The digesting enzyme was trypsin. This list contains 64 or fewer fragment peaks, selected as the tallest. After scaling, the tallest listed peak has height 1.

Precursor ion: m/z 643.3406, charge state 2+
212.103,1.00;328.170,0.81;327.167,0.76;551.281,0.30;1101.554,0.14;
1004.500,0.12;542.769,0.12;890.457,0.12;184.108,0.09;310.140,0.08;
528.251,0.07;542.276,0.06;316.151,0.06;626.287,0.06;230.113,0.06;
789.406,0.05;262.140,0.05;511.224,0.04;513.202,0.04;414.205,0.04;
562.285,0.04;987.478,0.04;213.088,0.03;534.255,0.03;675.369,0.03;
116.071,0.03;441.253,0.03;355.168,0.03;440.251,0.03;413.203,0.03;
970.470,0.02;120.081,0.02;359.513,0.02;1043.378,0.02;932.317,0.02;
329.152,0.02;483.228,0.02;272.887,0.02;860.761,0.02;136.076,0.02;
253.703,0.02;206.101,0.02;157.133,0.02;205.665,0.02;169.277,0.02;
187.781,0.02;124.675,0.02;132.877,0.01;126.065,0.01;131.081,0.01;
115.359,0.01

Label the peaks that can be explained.
262.140 is y2+, 562.285 is y5+, 675.369 is y6+, 789.406 is y7+, 890.457 is y8+, 1004.500 is y9+, 1101.554 is y10+, 551.281 is y10++, 987.478 is y9-NH3+, 542.276 is y10-H2O++, 542.769 is y10-NH3++, 157.133 is a2+

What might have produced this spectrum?
IAPNTNLNSVDK, probability 0.99